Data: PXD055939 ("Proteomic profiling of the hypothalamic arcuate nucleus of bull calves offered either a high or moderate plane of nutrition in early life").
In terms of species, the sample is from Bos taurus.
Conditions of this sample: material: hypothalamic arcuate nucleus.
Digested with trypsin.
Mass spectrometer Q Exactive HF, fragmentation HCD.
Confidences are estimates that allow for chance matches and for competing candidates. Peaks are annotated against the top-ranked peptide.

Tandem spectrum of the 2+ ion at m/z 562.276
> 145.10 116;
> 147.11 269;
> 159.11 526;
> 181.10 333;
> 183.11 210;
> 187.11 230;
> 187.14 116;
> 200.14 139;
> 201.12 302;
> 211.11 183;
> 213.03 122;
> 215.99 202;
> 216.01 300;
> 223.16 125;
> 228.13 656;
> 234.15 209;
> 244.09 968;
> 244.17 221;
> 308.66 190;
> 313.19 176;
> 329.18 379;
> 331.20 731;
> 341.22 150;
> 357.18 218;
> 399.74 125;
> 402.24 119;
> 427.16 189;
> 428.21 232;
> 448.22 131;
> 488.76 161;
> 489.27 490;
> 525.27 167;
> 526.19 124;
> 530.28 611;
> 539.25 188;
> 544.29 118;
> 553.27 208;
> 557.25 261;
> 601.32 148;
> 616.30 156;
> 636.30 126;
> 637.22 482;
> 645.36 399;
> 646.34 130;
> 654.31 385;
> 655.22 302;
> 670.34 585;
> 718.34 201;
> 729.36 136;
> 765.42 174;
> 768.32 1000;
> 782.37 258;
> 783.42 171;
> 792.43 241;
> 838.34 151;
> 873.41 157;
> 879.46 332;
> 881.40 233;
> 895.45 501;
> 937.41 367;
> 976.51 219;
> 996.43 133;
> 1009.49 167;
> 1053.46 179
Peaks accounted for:
y(1) +K	147.11
y(2) +S	234.15
y(3) +P	331.20
y(4) +A	402.24
y(5) +S	489.27
y(7) +GV	645.36
y(8) +F	792.43
y(9) +S	879.46
y(10) +P	976.51
y(10)^2	488.76
y(3)-H2O	313.19
b(2)-CH4SO	181.10
b(8)-CH4SO	729.36
precursor-CH4SO^2	530.28
precursor-H2O^2	553.27
Candidates, best first:
#1 M(+15.99)PSFGVSAPSK (99%)
Matched intensity: 26% | Cleavages seen: 9 of 10 | Species: Bos taurus | Neutral mass: 1122.537 Da | Stretches of unproven order: G5-V6